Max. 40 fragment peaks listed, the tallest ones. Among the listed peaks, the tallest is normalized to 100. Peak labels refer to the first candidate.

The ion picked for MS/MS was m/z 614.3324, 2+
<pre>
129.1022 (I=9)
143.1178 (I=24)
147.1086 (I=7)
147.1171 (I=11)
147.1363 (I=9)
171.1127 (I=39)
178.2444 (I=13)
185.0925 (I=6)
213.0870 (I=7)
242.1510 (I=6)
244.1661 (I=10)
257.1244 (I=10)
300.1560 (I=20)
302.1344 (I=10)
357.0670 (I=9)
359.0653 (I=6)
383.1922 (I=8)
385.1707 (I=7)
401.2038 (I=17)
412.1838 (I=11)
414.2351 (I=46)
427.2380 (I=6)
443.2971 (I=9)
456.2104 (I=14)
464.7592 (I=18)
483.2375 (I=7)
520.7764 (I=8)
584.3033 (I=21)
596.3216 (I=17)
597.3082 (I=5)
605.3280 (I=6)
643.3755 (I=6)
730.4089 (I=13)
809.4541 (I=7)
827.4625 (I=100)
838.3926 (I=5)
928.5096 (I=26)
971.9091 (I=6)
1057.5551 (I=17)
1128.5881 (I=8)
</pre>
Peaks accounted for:
129.1022	y1-H2O
143.1178	a2
171.1127	b2
185.0925	int(PS)
244.1661	y2
300.1560	b3
302.1344	int(AET)
383.1922	b4-H2O
385.1707	int(PSAE)
401.2038	b4
414.2351	y8 2+
443.2971	y4
456.2104	int(PSAEA)
464.7592	y9 2+
584.3033	int(PSAEAK)
605.3280	precursor-H2O 2+
643.3755	y6
730.4089	y7
809.4541	y8-H2O
827.4625	y8
838.3926	b9-H2O
928.5096	y9
1057.5551	y10
1128.5881	y11
Match: VAETPSAEAKPK [99%]
Mods: none | Molecular formula: C53H90N14O19 | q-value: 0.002 | Neutral mass: 1226.650 Da | Cleavage: one end was not made by the enzyme | Order not shown by the fragments: A7-E8, A9-K10, P11-K12

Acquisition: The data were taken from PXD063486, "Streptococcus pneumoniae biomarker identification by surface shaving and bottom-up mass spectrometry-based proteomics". The sample originates from Streptococcus pneumoniae. Conditions of this sample: strain: CCUG 17113; material: intact cells (surface-shaved peptides); medium: Columbia agar with 5% horse blood; time: 18 h (stationary phase); extract: trypsin surface shaving; method: Orbitrap Fusion Lumos, DDA. Digestion enzyme: trypsin.